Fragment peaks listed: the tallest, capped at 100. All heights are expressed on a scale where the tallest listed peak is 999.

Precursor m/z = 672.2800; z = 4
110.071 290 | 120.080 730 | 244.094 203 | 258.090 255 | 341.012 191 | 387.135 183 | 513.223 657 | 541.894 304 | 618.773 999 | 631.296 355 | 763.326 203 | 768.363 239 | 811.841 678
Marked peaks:
631.296 y6
768.363 y7 +H
513.223 y9++ +PC[Carbamidomethyl]
618.773 y11++ +PN
811.841 y14++ +PC[Carbamidomethyl]E
258.090 PC[Carbamidomethyl] internal
387.135 PC[Carbamidomethyl]E internal
110.071 H immonium
120.080 F immonium
Interpretation: FGPTC[Carbamidomethyl]SGDKNPC[Carbamidomethyl]EPNPC[Carbamidomethyl]HGAAPC[Carbamidomethyl]R (weak, 60%)

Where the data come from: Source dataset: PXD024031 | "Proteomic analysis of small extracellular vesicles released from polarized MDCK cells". The sample comes from Canis lupus familiaris. The enzyme used for digestion was trypsin. What were the spectra measured on? Q Exactive.